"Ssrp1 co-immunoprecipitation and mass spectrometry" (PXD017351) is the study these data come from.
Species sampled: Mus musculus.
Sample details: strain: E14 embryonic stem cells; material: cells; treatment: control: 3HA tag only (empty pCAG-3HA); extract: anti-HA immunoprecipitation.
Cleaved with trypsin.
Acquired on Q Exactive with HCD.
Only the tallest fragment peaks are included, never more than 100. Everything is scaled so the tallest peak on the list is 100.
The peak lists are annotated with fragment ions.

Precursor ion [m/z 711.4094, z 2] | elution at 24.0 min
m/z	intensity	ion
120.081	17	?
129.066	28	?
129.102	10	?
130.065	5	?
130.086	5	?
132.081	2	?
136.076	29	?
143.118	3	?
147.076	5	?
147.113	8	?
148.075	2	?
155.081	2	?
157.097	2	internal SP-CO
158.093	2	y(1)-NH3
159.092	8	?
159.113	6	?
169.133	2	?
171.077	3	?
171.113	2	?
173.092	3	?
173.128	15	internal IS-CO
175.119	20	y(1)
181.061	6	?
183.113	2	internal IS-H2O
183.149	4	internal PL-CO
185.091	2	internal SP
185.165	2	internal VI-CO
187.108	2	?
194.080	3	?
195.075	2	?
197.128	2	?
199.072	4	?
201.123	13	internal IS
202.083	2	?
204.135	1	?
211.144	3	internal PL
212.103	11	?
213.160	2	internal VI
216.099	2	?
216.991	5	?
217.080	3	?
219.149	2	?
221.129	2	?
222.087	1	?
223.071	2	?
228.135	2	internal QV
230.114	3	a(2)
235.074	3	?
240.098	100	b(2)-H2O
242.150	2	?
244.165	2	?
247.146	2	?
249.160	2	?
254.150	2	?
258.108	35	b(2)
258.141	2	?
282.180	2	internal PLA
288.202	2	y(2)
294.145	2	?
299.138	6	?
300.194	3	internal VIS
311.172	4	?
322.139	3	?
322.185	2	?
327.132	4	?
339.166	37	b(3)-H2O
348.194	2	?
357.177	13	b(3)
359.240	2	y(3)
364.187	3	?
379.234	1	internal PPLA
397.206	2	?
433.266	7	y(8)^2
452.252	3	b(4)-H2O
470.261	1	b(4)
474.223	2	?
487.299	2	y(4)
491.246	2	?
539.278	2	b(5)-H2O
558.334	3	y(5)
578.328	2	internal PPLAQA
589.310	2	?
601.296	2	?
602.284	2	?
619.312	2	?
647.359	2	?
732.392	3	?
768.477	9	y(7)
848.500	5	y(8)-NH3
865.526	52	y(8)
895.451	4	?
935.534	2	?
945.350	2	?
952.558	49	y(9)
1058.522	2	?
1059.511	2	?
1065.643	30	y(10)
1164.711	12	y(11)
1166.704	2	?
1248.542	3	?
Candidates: {"[Acetyl]-SQVISPPLAQAIR": "80%", "something else": "20%"}
Observed mass: 1420.804 Da